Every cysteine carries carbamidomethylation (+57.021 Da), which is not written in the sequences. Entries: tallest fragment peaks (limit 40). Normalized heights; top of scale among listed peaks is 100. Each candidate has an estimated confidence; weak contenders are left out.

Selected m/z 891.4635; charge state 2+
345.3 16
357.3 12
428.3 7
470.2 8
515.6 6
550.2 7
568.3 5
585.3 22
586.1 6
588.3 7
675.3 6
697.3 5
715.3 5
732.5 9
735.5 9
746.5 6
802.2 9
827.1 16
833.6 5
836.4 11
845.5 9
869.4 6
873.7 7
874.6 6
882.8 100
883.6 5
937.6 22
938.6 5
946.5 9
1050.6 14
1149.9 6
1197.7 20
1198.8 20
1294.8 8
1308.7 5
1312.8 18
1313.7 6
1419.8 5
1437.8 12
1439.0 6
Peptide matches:
1. EALRDFLTTFNEIGR, secure
PTMs: none; Calculated mass: 1780.9108 Da; Mass error: +0.9 ppm; Explained intensity: 75%; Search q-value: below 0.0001; Residues the ladder does not order: A2-R4, I13-R15
Ions assigned:
y3	345.3
y5	588.3
y6	735.5
y7	836.4
y8	937.6
y9	1050.6
y10	1197.7
y11	1312.8
y14²⁺	827.1
b4	470.2
b5	585.3
b6	732.5
b7	845.5
b8	946.5
b11	1308.7
b12	1437.8
y11-H2O	1294.8
b5-NH3	568.3
b6-NH3	715.3
b12-H2O	1419.8
parent-H2O²⁺	882.8
b5+i	586.1
y8+i	938.6
y11+i	1313.7

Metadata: This one is from Cutibacterium granulosum DSM 20700. enzyme=trypsin. Acquisition details: instrument Orbitrap Fusion Lumos, fragmentation CID. Fragment masses are of low resolution, good to about 0.5 m/z.